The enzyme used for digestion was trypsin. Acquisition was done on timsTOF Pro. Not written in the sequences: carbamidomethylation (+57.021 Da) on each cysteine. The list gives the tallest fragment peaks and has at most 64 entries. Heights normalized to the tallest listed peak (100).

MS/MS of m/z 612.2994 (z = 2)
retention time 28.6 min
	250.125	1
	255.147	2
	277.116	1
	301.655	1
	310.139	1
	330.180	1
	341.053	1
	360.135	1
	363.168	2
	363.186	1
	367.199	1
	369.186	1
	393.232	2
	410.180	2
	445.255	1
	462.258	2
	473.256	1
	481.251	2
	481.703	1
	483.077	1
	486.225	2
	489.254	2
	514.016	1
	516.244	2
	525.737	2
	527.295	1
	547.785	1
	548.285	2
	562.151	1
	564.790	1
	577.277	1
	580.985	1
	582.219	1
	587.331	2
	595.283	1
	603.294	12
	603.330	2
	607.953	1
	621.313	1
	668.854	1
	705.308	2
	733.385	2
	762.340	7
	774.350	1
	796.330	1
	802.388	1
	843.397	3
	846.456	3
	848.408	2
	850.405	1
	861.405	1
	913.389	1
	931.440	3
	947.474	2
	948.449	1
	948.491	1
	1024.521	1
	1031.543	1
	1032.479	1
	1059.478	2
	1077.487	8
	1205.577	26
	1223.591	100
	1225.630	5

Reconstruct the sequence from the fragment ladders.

Precursor: m/z 612.2994; charge: 2+; neutral mass: 1222.584 Da.

The y ladder begins at 19.018 (water plus a proton) and is read from the C-terminus:
y 363.186: +344.168 = residues not identified by this step
y 462.258: +99.072 = V
y 577.277: +115.019 = D
y 733.385: +156.108 = R
y 848.408: +115.023 = D
y 947.474: +99.066 = V
Remaining mass between the last y ion and MH+: 276.12 = a gap that fits E + F (order open)

b series, N-terminal end first, starting from the mass of a proton (1.007):
b2 277.116: +276.109 = a gap that fits E + F (order open)
b 762.340: +485.224 = residues not identified by this step
b 861.405: +99.065 = V
b 948.449: +87.044 = S
b 1077.487: +129.038 = E
From the last b ion to the whole peptide (MH+ - H2O): 128.09 = K

Reading, N- to C-terminus: {276.109}VDRDVSEK (unresolved stretches are given as masses).

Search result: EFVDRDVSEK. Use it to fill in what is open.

- EF: calculated 276.111, observed 276.109
The peptide's calculated mass is 1222.583 Da.

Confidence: very high, 99%
Interpreted peaks: 277.116 -> b2, 363.186 -> y3, 367.199 -> y6++, 462.258 -> y4, 547.785 -> y9++, 548.285 -> y9++ 13C, 577.277 -> y5, 603.294 -> precursor-H2O++, 733.385 -> y6, 762.340 -> b6, 843.397 -> b7-H2O, 848.408 -> y7, 861.405 -> b7, 947.474 -> y8, 948.449 -> b8, 1059.478 -> b9-H2O, 1077.487 -> b9, 1223.591 -> precursor